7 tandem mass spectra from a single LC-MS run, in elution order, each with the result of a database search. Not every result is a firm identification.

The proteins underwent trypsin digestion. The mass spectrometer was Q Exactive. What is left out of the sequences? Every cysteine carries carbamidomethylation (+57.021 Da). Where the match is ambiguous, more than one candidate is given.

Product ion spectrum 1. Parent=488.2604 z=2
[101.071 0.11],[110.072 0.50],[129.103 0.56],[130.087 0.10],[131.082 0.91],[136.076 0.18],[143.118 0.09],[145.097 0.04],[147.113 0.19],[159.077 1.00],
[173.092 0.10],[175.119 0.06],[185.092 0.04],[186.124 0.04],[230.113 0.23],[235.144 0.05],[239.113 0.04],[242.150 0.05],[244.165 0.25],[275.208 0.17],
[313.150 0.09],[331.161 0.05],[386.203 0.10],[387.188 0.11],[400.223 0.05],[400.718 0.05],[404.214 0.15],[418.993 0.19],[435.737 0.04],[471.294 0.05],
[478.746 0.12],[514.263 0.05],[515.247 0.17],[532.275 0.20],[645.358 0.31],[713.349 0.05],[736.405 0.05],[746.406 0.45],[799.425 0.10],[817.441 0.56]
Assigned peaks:
101.07 imm(Q)
129.10 y1-H2O
130.09 y1-NH3
131.08 a2
145.10 int AT-CO
147.11 y1
159.08 b2
173.09 int AT
230.11 b3
242.15 int LQ
313.15 b4-H2O
331.16 b4
386.20 y3-H2O
387.19 y3-NH3
400.22 y7-H2O^2
404.21 y3
435.74 y8-H2O^2
514.26 y4-H2O
515.25 y4-NH3
532.28 y4
645.36 y5
746.41 y6
799.43 y7-H2O
817.44 y7
Proposed sequence: SAATLQQEK (confidence 99%)

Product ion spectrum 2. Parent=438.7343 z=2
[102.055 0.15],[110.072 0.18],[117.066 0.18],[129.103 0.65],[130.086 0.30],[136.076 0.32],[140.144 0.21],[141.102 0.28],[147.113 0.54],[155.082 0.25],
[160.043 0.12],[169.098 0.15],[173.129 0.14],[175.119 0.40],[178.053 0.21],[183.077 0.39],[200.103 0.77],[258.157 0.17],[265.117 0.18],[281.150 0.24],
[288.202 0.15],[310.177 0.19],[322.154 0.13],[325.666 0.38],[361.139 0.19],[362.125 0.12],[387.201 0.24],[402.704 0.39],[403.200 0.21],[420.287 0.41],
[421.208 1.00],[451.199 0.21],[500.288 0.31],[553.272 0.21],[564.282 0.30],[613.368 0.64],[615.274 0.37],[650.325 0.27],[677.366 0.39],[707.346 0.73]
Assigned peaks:
102.06 imm(E)
175.12 y1
183.08 b2-NH3
200.10 b2
258.16 y2-CH4SO
322.15 y2
387.20 y3-CH4SO
451.20 y3
564.28 y4
613.37 y5-CH4SO
677.37 y5
Proposed sequence: AQILEM[Oxidation]R (confidence 90%)

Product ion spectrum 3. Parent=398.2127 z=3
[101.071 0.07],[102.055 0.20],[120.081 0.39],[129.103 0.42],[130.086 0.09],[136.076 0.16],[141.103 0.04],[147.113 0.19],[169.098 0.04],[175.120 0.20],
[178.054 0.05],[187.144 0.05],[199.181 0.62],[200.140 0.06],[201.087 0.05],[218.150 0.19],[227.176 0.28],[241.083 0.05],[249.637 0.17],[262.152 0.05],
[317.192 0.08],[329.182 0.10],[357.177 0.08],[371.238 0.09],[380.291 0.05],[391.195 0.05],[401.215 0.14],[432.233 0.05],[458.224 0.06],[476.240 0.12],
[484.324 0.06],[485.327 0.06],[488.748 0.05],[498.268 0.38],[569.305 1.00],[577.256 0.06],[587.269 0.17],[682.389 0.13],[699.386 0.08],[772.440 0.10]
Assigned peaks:
101.07 imm(Q)
102.06 imm(E)
120.08 imm(F)
129.10 y1-H2O
130.09 y1-NH3
147.11 y1
200.14 y2-H2O
218.15 y2
329.18 y3-H2O
458.22 y4-H2O
476.24 y4
587.27 y5-NH3
699.39 b6-H2O
Proposed sequence: LKAEFQEEAK (confidence 90%)

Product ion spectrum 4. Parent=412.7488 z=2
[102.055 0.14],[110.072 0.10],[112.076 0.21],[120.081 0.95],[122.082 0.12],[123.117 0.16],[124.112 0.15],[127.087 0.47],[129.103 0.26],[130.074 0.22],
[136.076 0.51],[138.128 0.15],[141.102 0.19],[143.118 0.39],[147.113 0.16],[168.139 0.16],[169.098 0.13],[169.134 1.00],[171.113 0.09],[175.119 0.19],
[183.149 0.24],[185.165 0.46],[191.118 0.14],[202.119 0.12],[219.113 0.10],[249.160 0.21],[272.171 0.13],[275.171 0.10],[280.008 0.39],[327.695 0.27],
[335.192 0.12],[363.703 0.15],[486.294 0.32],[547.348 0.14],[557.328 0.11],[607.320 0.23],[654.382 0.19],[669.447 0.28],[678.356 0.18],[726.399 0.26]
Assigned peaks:
102.06 imm(E)
129.10 y1-H2O
143.12 a2
147.11 y1
171.11 b2
327.70 y6^2
486.29 y4
557.33 y5
654.38 y6
Proposed sequence: GLPAPIEK (confidence 75%) / none of these (confidence 25%)

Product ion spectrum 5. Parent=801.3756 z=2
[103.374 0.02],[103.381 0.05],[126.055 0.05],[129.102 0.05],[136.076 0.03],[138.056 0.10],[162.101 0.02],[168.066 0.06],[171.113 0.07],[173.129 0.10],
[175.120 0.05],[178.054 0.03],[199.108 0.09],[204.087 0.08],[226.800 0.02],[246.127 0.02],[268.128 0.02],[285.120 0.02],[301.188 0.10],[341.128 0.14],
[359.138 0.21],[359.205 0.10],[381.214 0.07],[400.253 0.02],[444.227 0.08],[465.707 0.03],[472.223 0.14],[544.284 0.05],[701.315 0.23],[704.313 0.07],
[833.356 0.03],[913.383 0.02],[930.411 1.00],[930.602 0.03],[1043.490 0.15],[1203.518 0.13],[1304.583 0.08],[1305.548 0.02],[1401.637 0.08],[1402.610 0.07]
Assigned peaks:
171.11 int PT-CO
173.13 a2
175.12 y1
199.11 int PT
341.13 int PTC-H2O
359.14 int PTC
359.21 y3
381.21 b4-H2O
465.71 y8^2
472.22 int LPTC
544.28 y5
701.32 y12^2
704.31 y6
833.36 y7
913.38 y8-NH3
930.41 y8
1043.49 y9
1203.52 y10
1304.58 y11
1401.64 y12
Proposed sequence: SLPTCLPECGQPSR (confidence 99%)

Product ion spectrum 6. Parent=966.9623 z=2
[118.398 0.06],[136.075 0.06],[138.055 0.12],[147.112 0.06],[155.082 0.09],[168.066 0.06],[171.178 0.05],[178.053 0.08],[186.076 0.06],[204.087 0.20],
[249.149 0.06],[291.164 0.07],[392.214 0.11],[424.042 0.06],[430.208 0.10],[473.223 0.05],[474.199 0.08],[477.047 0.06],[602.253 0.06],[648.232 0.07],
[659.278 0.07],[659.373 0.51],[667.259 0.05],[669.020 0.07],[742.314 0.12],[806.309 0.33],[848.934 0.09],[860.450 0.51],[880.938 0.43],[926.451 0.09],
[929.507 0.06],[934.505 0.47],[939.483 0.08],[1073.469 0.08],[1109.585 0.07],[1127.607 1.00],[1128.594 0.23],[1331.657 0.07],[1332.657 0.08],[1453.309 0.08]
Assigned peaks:
147.11 y1
155.08 int PG
291.16 y3
392.21 y4
430.21 int PGFQ
474.20 b5
602.25 b6
659.28 b7
659.37 y7
742.31 b8-CH4SO
806.31 b8
848.93 y19-CH4SO^2
860.45 y10
880.94 y19^2
1073.47 b11
1109.59 y13-H2O
1127.61 y13
1331.66 y15
1332.66 y15 iso1
Proposed sequence: GDPGFQGM[Oxidation]PGIGGSPGITGSK (confidence 99%)

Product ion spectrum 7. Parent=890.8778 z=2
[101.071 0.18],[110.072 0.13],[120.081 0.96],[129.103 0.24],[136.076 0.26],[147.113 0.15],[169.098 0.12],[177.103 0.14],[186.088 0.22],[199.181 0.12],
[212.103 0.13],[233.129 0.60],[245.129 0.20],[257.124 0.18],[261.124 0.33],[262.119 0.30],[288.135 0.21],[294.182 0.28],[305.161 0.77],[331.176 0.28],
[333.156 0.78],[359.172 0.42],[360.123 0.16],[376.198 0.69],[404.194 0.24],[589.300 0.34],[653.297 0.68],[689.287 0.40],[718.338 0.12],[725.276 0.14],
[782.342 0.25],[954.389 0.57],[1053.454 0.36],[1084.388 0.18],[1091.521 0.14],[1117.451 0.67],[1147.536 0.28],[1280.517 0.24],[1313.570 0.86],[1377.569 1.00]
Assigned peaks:
101.07 a2
120.08 imm(F)
129.10 y1-H2O
136.08 imm(Y)
147.11 y1
169.10 int AP
186.09 b3
233.13 int PY-CO
261.12 int PY
262.12 int GGF
294.18 y2
305.16 a4
333.16 b4
360.12 int PM[Oxidation]D
376.20 a5
404.19 b5
589.30 y5-CH4SO
653.30 y5
689.29 y11^2
718.34 y6-CH4SO
725.28 int PYYGDE
782.34 y6
954.39 y8
1053.45 y9-CH4SO
1117.45 y9
1280.52 y10
1313.57 y11-CH4SO
1377.57 y11
Proposed sequence: AGGFAPYYGDEPM[Oxidation]DFK (confidence 99%)